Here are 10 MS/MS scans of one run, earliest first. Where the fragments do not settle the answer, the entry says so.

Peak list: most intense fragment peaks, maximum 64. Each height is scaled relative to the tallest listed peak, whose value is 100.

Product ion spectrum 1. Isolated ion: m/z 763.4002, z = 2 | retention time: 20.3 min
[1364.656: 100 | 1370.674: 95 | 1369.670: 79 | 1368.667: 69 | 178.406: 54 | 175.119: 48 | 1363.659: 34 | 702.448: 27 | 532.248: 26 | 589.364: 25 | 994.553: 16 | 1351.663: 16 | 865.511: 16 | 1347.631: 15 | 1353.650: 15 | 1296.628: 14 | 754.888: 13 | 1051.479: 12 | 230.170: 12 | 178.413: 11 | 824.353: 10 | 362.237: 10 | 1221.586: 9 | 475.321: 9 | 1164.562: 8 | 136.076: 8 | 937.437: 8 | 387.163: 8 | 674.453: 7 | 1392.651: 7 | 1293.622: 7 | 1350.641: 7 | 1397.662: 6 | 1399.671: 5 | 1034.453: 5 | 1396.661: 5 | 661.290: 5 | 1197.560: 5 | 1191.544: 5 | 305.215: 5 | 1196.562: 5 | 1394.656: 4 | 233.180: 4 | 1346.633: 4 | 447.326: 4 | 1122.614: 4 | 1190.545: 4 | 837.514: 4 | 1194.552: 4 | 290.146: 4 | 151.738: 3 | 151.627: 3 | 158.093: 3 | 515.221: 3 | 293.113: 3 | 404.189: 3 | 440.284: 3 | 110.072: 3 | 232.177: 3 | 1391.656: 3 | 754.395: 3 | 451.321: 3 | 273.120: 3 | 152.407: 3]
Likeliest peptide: [+304.2071]-GLNIYEQNDR
Match probability: 0.99
Competing matches: n/a
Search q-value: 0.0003 | Species: Homo sapiens | Specificity: one end was not made by the enzyme
Interpreted peaks:
136.076 → imm Y
158.093 → y1-17
175.119 → y1
273.120 → y2-17
290.146 → y2
305.215 → tag ion
362.237 → b1
387.163 → y3-17
404.189 → y3
447.326 → a2
475.321 → b2
515.221 → y4-17
532.248 → y4
589.364 → b3
661.290 → y5
674.453 → a4
702.448 → b4
754.395 → precursor-18(2+)
754.888 → precursor-17(2+)
824.353 → y6
837.514 → a5
865.511 → b5
937.437 → y7
994.553 → b6
1034.453 → y8-17
1051.479 → y8
1122.614 → b7
1164.562 → y9

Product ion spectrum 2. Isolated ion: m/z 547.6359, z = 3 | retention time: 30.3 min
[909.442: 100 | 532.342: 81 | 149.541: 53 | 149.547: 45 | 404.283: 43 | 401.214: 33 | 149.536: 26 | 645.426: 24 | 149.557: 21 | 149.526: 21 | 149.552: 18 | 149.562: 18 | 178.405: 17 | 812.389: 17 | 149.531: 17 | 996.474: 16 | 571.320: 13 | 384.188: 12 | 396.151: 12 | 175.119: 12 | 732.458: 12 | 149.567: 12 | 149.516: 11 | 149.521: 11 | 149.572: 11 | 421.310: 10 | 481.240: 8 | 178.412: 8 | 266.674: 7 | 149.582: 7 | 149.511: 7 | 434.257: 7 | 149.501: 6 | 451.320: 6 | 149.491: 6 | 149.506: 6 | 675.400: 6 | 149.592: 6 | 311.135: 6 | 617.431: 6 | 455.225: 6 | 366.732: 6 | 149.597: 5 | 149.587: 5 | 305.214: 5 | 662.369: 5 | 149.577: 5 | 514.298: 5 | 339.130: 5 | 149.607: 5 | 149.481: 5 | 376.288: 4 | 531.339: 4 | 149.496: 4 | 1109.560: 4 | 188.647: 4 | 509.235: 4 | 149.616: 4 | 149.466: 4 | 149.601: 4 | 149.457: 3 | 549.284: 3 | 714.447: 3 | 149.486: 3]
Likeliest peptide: [+304.2071]-VQISPD[-18.0106]SGGLPER
Match probability: 0.50
Competing matches: [+304.2071]-VQISPDS[-18.0106]GGLPER (prob. 0.40)
The site of the modification is ambiguous.
Species: Homo sapiens
Interpreted peaks, taking the likeliest candidate:
175.119 → y1
305.214 → tag ion
339.130 → int PD[-18.0106]SG
376.288 → a1
384.188 → y3-17
396.151 → int PD[-18.0106]SGG
401.214 → y3
404.283 → b1
455.225 → y9(2+)
509.235 → int PD[-18.0106]SGGL
514.298 → y4
532.342 → b2
571.320 → y5
617.431 → a3
645.426 → b3
714.447 → b4-18
732.458 → b4
812.389 → y8
909.442 → y9
996.474 → y10
1109.560 → y11

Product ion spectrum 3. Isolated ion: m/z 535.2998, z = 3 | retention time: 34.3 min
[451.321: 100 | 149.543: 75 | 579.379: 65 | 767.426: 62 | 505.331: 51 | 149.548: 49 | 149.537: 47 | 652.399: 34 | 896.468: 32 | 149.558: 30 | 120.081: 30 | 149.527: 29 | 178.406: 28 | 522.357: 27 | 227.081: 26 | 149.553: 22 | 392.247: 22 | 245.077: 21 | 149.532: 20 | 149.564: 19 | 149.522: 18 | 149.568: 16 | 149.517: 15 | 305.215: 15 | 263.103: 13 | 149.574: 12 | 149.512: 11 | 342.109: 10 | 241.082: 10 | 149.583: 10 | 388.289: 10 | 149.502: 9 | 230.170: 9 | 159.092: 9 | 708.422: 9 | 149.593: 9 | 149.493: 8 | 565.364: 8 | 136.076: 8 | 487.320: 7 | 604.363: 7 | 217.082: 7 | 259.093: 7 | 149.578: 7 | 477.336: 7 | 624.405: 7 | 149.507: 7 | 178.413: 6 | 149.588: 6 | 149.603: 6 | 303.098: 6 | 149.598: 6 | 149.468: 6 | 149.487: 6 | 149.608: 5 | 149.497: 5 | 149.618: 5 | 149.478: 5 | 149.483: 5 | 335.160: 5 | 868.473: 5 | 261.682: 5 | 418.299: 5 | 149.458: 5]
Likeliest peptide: [+304.2071]-SLFDEEGAK[+304.2071]
Match probability: 0.99
Competing matches: n/a
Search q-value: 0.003 | Specificity: one end was not made by the enzyme
Interpreted peaks:
120.081 → imm F
261.682 → y2(2+)
305.215 → tag ion
392.247 → b1
451.321 → y1
477.336 → a2
487.320 → b2-18
505.331 → b2
522.357 → y2
579.379 → y3
624.405 → a3
652.399 → b3
708.422 → y4
767.426 → b4
868.473 → a5
896.468 → b5

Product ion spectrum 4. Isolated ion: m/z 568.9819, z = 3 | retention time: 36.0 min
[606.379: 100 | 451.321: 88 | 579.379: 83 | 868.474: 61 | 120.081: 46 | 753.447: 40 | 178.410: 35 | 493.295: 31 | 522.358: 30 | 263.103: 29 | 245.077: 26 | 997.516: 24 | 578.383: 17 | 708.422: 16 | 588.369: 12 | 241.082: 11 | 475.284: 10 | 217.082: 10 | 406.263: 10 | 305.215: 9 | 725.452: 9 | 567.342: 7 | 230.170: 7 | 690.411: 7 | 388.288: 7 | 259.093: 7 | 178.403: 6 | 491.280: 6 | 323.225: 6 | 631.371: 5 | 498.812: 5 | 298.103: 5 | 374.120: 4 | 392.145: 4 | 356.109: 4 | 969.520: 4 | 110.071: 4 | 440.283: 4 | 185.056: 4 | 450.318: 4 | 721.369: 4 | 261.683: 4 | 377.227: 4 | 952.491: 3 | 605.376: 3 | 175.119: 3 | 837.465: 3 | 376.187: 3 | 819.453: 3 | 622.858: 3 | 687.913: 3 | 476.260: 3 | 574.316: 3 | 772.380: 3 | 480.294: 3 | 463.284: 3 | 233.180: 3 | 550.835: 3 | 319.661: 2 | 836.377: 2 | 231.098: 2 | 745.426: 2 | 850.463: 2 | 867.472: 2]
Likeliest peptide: [+304.2071]-TSLFDEEGAK[+304.2071]
Match probability: 0.99
Competing matches: n/a
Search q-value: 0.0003 | Species: Homo sapiens | Specificity: one end was not made by the enzyme
Interpreted peaks:
120.081 → imm F
217.082 → int DE-28
231.098 → int EE-28
241.082 → int EE-18
245.077 → int DE
259.093 → int EE
261.683 → y2(2+)
263.103 → int FD
305.215 → tag ion
356.109 → int DEE-18
374.120 → int DEE
376.187 → int LFD
392.145 → int FDE
406.263 → b1
451.321 → y1
475.284 → b2-18
493.295 → b2
522.358 → y2
578.383 → a3
579.379 → y3
588.369 → b3-18
606.379 → b3
690.411 → y4-18
708.422 → y4
725.452 → a4
753.447 → b4
819.453 → y5-18
837.465 → y5
850.463 → b5-18
868.474 → b5
952.491 → y6
969.520 → a6
997.516 → b6

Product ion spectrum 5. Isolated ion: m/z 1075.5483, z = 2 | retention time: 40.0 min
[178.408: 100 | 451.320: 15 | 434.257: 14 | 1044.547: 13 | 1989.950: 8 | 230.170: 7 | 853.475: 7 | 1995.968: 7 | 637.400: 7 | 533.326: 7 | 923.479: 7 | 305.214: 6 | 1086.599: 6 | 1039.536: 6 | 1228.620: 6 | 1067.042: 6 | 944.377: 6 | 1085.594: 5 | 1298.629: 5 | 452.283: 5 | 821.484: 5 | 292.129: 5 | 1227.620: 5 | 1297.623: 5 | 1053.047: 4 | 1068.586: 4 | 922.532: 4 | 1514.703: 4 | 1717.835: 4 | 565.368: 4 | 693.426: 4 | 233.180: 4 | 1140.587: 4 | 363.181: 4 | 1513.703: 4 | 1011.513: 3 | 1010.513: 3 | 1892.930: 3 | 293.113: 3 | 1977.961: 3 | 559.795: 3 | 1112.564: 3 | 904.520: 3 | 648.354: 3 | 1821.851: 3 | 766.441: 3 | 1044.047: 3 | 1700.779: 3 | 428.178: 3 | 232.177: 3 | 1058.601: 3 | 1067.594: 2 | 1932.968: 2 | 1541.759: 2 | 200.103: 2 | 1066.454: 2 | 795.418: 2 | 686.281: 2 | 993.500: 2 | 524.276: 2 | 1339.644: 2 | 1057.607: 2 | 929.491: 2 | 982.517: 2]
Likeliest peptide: [+304.2071]-EVS[+27.9949]FQSTGESEWK[+304.2071]
Match probability: 0.90
Competing matches: n/a
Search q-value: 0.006 | Species: Homo sapiens
Interpreted peaks:
305.214 → tag ion
434.257 → b1
451.320 → y1
533.326 → b2
637.400 → y2
648.354 → b3
766.441 → y3
795.418 → b4
853.475 → y4
923.479 → b5
982.517 → y5
1010.513 → b6
1011.513 → b6 13C
1039.536 → y6
1067.042 → precursor-17(2+)
1140.587 → y7
1227.620 → y8
1228.620 → y8 13C
1297.623 → b9
1298.629 → b9 13C
1513.703 → b11
1514.703 → b11 13C

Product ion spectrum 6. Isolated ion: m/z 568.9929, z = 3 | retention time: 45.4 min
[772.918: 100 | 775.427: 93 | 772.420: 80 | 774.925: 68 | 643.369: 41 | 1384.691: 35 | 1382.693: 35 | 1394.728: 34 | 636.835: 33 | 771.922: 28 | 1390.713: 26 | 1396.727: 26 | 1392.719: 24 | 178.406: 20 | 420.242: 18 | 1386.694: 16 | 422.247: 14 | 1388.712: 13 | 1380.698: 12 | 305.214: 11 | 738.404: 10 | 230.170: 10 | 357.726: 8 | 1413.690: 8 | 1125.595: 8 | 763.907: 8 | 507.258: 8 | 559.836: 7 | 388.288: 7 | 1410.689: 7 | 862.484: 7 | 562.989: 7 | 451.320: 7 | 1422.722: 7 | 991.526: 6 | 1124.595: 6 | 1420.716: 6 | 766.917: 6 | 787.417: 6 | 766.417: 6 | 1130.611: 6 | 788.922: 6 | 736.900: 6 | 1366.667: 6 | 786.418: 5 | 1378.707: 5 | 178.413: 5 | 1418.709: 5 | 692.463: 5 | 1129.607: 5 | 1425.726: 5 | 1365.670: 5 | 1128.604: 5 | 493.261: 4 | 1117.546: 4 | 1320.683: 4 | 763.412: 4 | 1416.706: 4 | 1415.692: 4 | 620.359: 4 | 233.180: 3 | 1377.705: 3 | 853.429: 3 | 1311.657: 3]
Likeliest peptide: [+304.2071]-DLSLEEIQK[+304.2071] with a sodium ion in place of a proton (+21.982 Da) (unlocalised)
Match probability: 0.25
Competing matches: n/a
Interpreted peaks:
305.214 → tag ion
420.242 → b1
422.247 → y4(2+)
451.320 → y1
562.989 → precursor-18(3+)
620.359 → b3
643.369 → y8(2+)
692.463 → y3
862.484 → b5

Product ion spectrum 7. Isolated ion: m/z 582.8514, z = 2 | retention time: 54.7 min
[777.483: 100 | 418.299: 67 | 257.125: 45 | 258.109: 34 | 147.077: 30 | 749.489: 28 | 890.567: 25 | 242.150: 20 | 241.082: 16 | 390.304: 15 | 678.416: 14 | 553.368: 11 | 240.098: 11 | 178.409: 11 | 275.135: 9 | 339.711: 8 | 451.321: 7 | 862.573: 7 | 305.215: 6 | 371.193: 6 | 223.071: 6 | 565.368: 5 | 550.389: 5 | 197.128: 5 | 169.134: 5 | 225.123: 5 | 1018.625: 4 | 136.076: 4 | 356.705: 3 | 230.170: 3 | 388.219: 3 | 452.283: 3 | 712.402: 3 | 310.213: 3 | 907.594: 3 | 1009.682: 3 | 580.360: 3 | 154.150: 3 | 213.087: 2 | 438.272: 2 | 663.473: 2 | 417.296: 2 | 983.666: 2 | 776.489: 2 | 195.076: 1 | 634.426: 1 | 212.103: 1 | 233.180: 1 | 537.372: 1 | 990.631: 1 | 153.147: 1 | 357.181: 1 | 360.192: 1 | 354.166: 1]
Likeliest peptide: [+304.2071]-LYPVLQQ
Match probability: 0.95
Competing matches: n/a
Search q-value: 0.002 | Species: Homo sapiens | Specificity: one end was not made by the enzyme
Interpreted peaks:
136.076 → imm Y
147.077 → y1
169.134 → int PV-28
197.128 → int PV
242.150 → int LQ
257.125 → y2-18
258.109 → y2-17
275.135 → y2
305.215 → tag ion
310.213 → int PVL
360.192 → int YPV
371.193 → y3-17
388.219 → y3
390.304 → a1
418.299 → b1
438.272 → int PVLQ
553.368 → a2
678.416 → b3
749.489 → a4
777.483 → b4
862.573 → a5
890.567 → b5
990.631 → a6
1018.625 → b6

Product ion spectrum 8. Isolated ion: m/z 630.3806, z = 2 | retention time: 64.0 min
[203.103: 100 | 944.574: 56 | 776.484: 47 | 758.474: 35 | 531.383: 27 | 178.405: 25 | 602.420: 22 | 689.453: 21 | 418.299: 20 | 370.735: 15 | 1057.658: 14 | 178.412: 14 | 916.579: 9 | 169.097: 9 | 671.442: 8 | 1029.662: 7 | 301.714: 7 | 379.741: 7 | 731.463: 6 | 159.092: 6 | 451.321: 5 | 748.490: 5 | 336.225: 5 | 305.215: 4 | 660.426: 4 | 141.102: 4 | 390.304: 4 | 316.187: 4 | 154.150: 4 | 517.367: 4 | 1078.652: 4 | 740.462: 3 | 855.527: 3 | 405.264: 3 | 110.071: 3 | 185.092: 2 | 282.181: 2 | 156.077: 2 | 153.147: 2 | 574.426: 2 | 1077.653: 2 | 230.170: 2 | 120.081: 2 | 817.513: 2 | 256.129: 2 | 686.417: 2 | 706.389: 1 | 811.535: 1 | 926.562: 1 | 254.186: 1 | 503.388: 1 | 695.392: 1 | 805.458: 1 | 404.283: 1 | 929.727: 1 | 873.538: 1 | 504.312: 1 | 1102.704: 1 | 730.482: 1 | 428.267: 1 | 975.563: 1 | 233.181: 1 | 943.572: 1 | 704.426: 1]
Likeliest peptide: [+304.2071]-LLASSPALPS
Match probability: 0.99
Competing matches: n/a
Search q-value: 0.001 | Species: Homo sapiens | Specificity: one end was not made by the enzyme
Interpreted peaks:
141.102 → int PA-28
169.097 → int PA
185.092 → y2-18
203.103 → y2
256.129 → int SPA
282.181 → int PAL
305.215 → tag ion
316.187 → y3
390.304 → a1
418.299 → b1
503.388 → a2
531.383 → b2
574.426 → a3
602.420 → b3
671.442 → b4-18
689.453 → b4
748.490 → a5
758.474 → b5-18
776.484 → b5
855.527 → b6-18
873.538 → b6
916.579 → a7
926.562 → b7-18
944.574 → b7
1029.662 → a8
1057.658 → b8

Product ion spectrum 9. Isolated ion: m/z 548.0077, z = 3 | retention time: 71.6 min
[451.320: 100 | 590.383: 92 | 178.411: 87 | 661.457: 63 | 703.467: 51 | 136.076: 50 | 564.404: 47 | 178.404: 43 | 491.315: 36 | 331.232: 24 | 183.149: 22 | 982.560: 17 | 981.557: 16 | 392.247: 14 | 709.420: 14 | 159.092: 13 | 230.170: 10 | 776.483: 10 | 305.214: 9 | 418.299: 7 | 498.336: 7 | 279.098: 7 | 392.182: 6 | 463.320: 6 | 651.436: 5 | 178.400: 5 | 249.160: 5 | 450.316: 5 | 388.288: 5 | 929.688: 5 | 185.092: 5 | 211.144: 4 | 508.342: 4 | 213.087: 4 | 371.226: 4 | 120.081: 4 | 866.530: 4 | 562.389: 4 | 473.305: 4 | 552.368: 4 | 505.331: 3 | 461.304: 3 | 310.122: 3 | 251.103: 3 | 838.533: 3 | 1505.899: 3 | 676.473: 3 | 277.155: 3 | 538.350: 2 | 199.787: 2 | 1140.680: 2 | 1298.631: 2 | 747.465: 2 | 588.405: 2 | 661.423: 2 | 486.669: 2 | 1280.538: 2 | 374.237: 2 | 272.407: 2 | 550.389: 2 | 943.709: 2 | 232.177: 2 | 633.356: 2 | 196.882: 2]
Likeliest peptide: [+304.2071]-SVVLYDPLK[+304.2071]
Match probability: 0.99
Competing matches: n/a
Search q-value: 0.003 | Species: Homo sapiens | Specificity: one end was not made by the enzyme
Interpreted peaks:
136.076 → imm Y
183.149 → int PL-28
185.092 → int DP-28
211.144 → int PL
213.087 → int DP
249.160 → int LY-28
251.103 → int YD-28
277.155 → int LY
279.098 → int YD
305.214 → tag ion
331.232 → y3(2+)
392.182 → int LYD
392.247 → b1
451.320 → y1
463.320 → a2
473.305 → b2-18
491.315 → b2
562.389 → a3
564.404 → y2
590.383 → b3
661.457 → y3
703.467 → b4
776.483 → y4
838.533 → a5
866.530 → b5
981.557 → b6
982.560 → b6 13C

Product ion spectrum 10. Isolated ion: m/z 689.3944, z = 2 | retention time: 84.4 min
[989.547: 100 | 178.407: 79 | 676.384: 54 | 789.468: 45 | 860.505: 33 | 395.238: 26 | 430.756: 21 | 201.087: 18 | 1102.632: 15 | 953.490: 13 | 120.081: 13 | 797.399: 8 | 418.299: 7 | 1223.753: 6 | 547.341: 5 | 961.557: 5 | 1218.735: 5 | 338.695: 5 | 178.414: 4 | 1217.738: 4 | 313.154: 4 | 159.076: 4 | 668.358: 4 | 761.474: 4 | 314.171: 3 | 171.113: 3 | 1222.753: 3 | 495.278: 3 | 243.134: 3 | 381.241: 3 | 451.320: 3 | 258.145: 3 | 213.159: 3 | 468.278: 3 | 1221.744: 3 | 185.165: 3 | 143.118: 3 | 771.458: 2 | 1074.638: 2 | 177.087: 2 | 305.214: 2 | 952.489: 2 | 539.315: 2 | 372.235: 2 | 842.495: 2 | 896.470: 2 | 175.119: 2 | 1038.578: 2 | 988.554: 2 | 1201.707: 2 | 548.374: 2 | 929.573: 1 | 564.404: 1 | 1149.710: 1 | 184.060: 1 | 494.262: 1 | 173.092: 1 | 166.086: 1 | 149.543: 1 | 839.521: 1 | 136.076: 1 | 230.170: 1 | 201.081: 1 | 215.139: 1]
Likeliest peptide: [+304.2071]-LEEIAELVAS
Match probability: 0.99
Competing matches: n/a
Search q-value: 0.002 | Species: Homo sapiens | Specificity: one end was not made by the enzyme
Interpreted peaks:
143.118 → int VA-28
159.076 → y2-18
171.113 → int VA
173.092 → int AE-28
177.087 → y2
185.165 → int LV-28
201.087 → int AE
213.159 → int LV
215.139 → int EI-28
243.134 → int EI
258.145 → y3-18
305.214 → tag ion
314.171 → int EIA
418.299 → b1
547.341 → b2
676.384 → b3
761.474 → a4
771.458 → b4-18
789.468 → b4
842.495 → b5-18
860.505 → b5
961.557 → a6
989.547 → b6
1074.638 → a7
1102.632 → b7
1201.707 → b8

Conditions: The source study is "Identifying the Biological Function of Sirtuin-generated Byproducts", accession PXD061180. The biological material was derived from Homo sapiens. Sample details: strain: HCT116; material: cell lysate; extract: soluble fraction after 48-58 °C heat gradient; multiplexed treatments: water control, O-acetyl-ADP-ribose, ADP-ribose, nicotinamide, NAD, AMP (1 mM each). Proteins were digested with trypsin. Recorded with HCD fragmentation (instrument: Orbitrap Fusion Lumos).